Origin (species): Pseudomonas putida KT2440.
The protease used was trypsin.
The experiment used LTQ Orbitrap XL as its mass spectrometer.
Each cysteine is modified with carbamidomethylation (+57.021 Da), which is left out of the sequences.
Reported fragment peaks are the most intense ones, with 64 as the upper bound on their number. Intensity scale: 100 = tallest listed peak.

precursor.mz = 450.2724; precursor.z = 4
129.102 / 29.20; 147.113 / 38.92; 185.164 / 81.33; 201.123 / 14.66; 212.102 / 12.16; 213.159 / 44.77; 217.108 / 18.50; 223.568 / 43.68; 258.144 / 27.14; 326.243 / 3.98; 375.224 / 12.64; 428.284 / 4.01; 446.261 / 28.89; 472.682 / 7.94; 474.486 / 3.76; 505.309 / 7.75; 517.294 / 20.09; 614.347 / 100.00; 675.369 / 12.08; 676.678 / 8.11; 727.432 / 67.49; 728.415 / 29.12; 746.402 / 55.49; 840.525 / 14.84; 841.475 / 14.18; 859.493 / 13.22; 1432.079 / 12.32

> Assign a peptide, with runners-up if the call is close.
KVSLADLIVLAGTAAVEK - 0.99

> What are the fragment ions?
614.347 b6
185.164 internal-IV-CO
727.432 b7
746.402 y8
213.159 internal-IV
147.113 y1
129.102 y1-H2O
446.261 y4
258.144 y2-H2O
517.294 y5
840.525 b8
201.123 internal-SL
841.475 y9-H2O
859.493 y9
375.224 y3
675.369 y7
428.284 b4
326.243 internal-LIV